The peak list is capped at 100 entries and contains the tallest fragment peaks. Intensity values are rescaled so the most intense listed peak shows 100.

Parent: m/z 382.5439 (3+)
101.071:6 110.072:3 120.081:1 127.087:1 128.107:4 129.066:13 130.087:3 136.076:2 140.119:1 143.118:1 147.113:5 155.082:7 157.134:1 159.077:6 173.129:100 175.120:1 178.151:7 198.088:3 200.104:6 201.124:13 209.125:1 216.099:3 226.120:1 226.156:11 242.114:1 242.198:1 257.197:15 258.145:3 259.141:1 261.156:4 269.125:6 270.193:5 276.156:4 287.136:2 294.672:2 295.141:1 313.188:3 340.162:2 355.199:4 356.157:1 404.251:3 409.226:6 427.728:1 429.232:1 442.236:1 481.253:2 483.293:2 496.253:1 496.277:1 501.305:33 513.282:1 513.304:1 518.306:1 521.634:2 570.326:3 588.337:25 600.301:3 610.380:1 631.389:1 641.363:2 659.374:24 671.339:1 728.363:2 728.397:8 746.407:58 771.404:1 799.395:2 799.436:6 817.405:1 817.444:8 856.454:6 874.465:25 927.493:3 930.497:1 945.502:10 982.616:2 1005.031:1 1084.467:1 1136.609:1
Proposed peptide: SIAGASASPKEK (near certain)
Modifications: none
Elemental formula: C48H84N14O18
Monoisotopic mass: 1144.6088 Da
Intensity explained: 80%
Organism: Homo sapiens
Identified fragments: {"147.113": "y1", "276.156": "y2", "404.251": "y3", "501.305": "y4", "588.337": "y5", "294.672": "y5(2+)", "659.374": "y6", "746.407": "y7", "817.444": "y8", "409.226": "y8(2+)", "874.465": "y9", "945.502": "y10", "201.124": "b2", "130.087": "y1-NH3", "258.145": "y2-H2O", "483.293": "y4-H2O", "570.326": "y5-H2O", "641.363": "y6-H2O", "728.397": "y7-H2O", "799.436": "y8-H2O", "856.454": "y9-H2O", "927.493": "y10-H2O", "173.129": "a2", "101.071": "AG-CO internal", "129.066": "AG internal", "159.077": "AS internal", "198.088": "GAS-H2O internal", "200.104": "AGA internal", "216.099": "GAS internal", "226.156": "PK internal", "287.136": "AGAS internal", "313.188": "SPK internal", "355.199": "PKE internal"}

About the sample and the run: The sample is from Homo sapiens. Sample conditions: strain: ECN90 beta-cell line; material: pancreatic beta cells; treatment: interferon-alpha; fraction: odd HPLC fractions pool. These are peptides measured without any protease digest. Acquisition was done on Q Exactive HF.